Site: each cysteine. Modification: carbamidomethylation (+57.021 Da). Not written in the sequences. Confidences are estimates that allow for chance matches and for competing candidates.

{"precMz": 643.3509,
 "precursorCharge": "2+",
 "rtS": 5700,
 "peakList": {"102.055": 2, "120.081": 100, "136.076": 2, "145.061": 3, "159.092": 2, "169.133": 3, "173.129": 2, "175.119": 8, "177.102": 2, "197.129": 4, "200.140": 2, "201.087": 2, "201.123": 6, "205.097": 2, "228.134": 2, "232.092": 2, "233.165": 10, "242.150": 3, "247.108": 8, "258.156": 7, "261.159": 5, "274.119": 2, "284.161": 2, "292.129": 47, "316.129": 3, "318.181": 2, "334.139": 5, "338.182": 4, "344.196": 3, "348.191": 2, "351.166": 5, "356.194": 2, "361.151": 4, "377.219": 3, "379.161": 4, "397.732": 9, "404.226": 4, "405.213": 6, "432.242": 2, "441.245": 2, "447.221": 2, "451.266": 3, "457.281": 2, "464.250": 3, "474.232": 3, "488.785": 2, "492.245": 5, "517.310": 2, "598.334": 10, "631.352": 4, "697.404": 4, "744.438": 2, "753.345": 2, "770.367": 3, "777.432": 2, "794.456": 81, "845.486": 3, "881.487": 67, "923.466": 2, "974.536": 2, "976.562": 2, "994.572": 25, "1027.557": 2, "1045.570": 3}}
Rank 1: SGFLSPVFIYR 99%
Modified residues: none; Elemental formula: C63H92N14O15; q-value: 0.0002; Source protein: LPS-assembly protein LptD (lptD, A0ABX6EG30); Protein positions: 214-224
Peak assignments:
120.081,immonium F
136.076,immonium Y
145.061,b2
169.133,internal PV-CO
173.129,internal LS-CO
175.119,y1
177.102,internal GF-CO
197.129,internal PV
201.123,internal LS
205.097,internal GF
233.165,internal FL-CO
261.159,internal FL
274.119,b3-H2O
284.161,internal SPV
292.129,b3
318.181,internal GFL
338.182,y2
344.196,internal PVF
348.191,internal FLS
377.219,a4
397.732,y6 2+
405.213,b4
432.242,y7-H2O 2+
441.245,y7 2+
451.266,y3
457.281,internal PVFI
464.250,a5
474.232,b5-H2O
488.785,y8-H2O 2+
492.245,b5
598.334,y4
697.404,y5
777.432,y6-NH3
794.456,y6
881.487,y7
976.562,y8-H2O
994.572,y8

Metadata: The biological material was derived from Methylocystis hydrogenophila. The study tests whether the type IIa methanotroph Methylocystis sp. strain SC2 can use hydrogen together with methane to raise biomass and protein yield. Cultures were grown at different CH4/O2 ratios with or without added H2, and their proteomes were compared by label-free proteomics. Sample conditions: strain: SC2; material: cells. The proteins had been digested by trypsin. Source instrument: Q Exactive.